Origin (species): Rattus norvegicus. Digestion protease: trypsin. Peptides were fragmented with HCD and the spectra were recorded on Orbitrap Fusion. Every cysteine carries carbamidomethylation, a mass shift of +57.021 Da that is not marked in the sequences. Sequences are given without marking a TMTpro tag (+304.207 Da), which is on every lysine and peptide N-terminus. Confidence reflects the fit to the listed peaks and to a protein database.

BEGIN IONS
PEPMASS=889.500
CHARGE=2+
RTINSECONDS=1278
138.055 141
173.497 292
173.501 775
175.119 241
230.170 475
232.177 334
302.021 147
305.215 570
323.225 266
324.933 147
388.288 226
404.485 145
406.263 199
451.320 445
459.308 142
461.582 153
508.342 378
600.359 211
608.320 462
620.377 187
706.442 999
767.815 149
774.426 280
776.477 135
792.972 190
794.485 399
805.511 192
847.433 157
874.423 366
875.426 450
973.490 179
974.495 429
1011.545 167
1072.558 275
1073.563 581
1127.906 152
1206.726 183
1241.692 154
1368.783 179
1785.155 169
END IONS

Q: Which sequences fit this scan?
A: TSDHEVVPTGK (high)

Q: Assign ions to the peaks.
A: 305.22: tag ion, 406.26: b1, 451.32: y1, 508.34: y2, 608.32: b3, 706.44: y4, 805.51: y5, 874.42: b5, 973.49: b6, 1072.56: b7

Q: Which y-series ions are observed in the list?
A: y1, y2, y4 and y5.

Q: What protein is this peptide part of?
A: Phosphoinositide 3-kinase regulatory subunit 4 (Pik3r4, P0C0R5), residues 878 to 888.

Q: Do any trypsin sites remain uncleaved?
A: None.

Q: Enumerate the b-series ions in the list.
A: b1, b3, b5, b6 and b7.